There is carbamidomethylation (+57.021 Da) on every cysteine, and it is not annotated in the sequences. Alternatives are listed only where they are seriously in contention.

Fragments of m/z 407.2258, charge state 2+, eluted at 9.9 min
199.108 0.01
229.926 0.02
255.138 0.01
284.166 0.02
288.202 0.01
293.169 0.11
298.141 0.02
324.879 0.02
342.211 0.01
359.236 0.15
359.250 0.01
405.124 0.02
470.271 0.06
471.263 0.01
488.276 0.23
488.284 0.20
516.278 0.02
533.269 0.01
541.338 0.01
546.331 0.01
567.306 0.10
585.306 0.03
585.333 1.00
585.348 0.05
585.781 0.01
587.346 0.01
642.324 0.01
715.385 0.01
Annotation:
m/z 284.166: y5-H2O++
m/z 288.202: y2
m/z 293.169: y5++
m/z 298.141: int(PEA)
m/z 342.211: y3-NH3
m/z 359.236: y3
m/z 470.271: y4-H2O
m/z 471.263: y4-NH3
m/z 488.284: y4
m/z 585.333: y5
Best hit: EVPEAIR
Est. probability: 99%
Modified residues: none
Formula: C35H60N10O12
Calculated monoisotopic mass: 812.4392 Da
Intensity explained: 73%
Bond coverage: 4 of 6
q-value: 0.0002
Protein match: Small ribosomal subunit protein uS5 (rpsE, Q9A8T6)
Position in protein: 75-81
Precursor neutral mass: 812.437 Da
Order taken from the database: E1-V2, I6-R7

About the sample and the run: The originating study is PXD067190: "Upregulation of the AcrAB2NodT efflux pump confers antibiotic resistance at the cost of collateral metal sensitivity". Sample: Caulobacter vibrioides. The sample: material: whole cells (total protein fraction). The digest was prepared with trypsin. Tandem mass spectra were obtained on timsTOF Pro.